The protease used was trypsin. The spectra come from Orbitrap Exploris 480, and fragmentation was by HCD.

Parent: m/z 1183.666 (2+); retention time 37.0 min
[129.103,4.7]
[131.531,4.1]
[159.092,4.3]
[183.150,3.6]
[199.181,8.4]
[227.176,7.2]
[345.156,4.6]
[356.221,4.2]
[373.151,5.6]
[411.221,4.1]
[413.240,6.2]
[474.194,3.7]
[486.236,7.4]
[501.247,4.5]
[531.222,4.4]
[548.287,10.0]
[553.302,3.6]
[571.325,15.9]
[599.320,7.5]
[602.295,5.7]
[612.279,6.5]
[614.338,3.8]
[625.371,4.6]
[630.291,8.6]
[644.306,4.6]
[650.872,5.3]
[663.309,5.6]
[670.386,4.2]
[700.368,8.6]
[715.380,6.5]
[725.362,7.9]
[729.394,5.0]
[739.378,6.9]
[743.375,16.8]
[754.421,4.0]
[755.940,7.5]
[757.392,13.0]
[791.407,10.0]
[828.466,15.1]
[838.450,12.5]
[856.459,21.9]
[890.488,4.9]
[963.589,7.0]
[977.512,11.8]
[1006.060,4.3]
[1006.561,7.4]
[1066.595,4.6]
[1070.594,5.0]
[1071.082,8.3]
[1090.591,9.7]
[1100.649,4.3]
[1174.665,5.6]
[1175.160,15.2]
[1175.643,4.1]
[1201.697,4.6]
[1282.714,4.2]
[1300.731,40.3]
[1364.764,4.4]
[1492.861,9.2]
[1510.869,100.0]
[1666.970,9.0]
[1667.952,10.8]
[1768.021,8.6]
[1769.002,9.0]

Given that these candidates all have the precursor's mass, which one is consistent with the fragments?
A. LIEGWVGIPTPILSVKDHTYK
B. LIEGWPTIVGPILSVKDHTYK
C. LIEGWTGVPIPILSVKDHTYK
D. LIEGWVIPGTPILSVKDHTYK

Choice C, LIEGWTGVPIPILSVKDHTYK. Matched b and y ion counts: 17 for A, 17 for B, 23 for C and 17 for D.

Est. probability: 99%
Assigned peaks: y1-H2O+ at 129.103; W immonium at 159.092; a2+ at 199.181; b2+ at 227.176; GWT internal at 345.156; b3+ at 356.221; EGW internal at 373.151; y3+ at 411.221; b4+ at 413.240; IEGW internal at 486.236; y4+ at 548.287; a5+ at 571.325; b5+ at 599.320; y11++ at 650.872; y5+ at 663.309; b6+ at 700.368; a7+ at 729.394; b7-H2O+ at 739.378; y13++ at 755.940; b7+ at 757.392; y6+ at 791.407; a8+ at 828.466; b8-H2O+ at 838.450; b8+ at 856.459; y7+ at 890.488; y8+ at 977.512; y18++ at 1006.060; y18++ isotope at 1006.561; b10+ at 1066.595; y19++ at 1070.594; y9+ at 1090.591; precursor-H2O++ at 1174.665; precursor-NH3++ at 1175.160; y11-H2O+ at 1282.714; y11+ at 1300.731; y13-H2O+ at 1492.861; y13+ at 1510.869; y15+ at 1666.970; y16+ at 1768.021